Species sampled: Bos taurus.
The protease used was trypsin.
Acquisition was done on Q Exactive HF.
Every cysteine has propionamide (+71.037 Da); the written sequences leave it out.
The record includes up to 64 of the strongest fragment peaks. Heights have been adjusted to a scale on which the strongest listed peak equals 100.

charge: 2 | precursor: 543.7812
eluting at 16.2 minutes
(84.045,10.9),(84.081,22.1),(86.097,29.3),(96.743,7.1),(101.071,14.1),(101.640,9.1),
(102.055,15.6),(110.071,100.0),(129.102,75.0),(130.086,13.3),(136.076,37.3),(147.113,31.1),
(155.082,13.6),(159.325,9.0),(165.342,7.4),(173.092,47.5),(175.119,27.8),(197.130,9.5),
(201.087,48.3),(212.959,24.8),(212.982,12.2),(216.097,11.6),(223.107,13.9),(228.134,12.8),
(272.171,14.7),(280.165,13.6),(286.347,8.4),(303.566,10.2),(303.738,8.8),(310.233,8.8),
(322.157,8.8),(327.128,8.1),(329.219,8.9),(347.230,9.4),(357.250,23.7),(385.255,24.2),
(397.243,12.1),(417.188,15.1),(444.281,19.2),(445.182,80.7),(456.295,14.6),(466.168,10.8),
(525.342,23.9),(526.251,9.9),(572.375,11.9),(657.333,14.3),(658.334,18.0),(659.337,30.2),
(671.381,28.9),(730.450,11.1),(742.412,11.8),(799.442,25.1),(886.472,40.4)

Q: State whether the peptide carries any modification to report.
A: No, none to report.

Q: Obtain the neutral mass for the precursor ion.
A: The value is 1085.548 Da, the product of (m/z − 1.00728) and 2.

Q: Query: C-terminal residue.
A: Arginine, i.e. R.

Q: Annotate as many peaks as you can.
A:
| m/z | ion |
|---|---|
| 84.045 | imm(E-H2O) |
| 86.097 | imm(L/I) |
| 101.071 | imm(Q) |
| 102.055 | imm(E) |
| 173.092 | a2 |
| 175.119 | y1 |
| 201.087 | b2 |
| 216.097 | int SGA |
| 272.171 | y5^2+ |
| 327.128 | b4-H2O |
| 385.255 | y3 |
| 456.295 | y4 |
| 671.381 | y6 |
| 742.412 | y7 |
| 799.442 | y8 |
| 886.472 | y9 |

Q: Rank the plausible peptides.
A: AESGAQSAPLR, probability 99%

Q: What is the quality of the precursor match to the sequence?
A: The error is +1.2 ppm relative to the theoretical m/z of 543.7805.